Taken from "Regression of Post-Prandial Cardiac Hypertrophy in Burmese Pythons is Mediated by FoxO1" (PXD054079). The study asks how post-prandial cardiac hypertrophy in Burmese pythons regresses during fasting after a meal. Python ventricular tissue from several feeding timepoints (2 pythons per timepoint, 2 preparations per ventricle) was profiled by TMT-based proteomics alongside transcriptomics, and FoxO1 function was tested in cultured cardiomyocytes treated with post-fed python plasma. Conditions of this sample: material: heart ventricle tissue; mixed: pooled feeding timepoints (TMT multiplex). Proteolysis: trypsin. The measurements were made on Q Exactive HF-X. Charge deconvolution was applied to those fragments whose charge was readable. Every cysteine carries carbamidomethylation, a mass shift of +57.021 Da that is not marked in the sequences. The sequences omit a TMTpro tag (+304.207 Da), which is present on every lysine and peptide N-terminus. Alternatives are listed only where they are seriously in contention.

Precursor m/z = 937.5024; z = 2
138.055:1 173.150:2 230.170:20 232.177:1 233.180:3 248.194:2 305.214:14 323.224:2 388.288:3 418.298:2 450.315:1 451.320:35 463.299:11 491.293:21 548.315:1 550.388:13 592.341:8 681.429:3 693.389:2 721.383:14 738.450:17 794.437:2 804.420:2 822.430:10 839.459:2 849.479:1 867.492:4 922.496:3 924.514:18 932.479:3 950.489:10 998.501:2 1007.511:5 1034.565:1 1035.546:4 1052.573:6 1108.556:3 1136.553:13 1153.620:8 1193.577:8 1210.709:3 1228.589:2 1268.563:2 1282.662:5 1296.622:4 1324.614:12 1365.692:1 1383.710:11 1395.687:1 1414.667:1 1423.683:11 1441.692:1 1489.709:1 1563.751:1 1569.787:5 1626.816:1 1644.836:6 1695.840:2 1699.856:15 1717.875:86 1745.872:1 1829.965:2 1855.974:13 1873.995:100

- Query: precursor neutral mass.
  1872.990 Da, calculated as (m/z − 1.00728) × 2.

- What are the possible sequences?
  WTETQGEGMVK
Probability: 99%

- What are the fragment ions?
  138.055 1 unassigned
173.150 2 unassigned
230.170 20 unassigned
232.177 1 unassigned
233.180 3 unassigned
248.194 2 unassigned
305.214 14 tag ion
323.224 2 unassigned
388.288 3 unassigned
418.298 2 unassigned
450.315 1 unassigned
451.320 35 y1
463.299 11 a1
491.293 21 b1
548.315 1 unassigned
550.388 13 y2
592.341 8 b2
681.429 3 y3
693.389 2 a3
721.383 14 b3
738.450 17 y4
794.437 2 a4
804.420 2 b4-H2O
822.430 10 b4
839.459 2 unassigned
849.479 1 y5-H2O
867.492 4 y5
922.496 3 a5
924.514 18 y6
932.479 3 b5-H2O
950.489 10 b5
998.501 2 unassigned
1007.511 5 b6
1034.565 1 y7-H2O
1035.546 4 y7-NH3
1052.573 6 y7
1108.556 3 a7
1136.553 13 b7
1153.620 8 y8
1193.577 8 b8
1210.709 3 unassigned
1228.589 2 unassigned
1268.563 2 unassigned
1282.662 5 y9
1296.622 4 a9
1324.614 12 b9
1365.692 1 y10-H2O
1383.710 11 y10
1395.687 1 a10
1414.667 1 unassigned
1423.683 11 b10
1441.692 1 unassigned
1489.709 1 unassigned
1563.751 1 unassigned
1569.787 5 unassigned
1626.816 1 unassigned
1644.836 6 unassigned
1695.840 2 unassigned
1699.856 15 unassigned
1717.875 86 unassigned
1745.872 1 unassigned
1829.965 2 unassigned
1855.974 13 unassigned
1873.995 100 precursor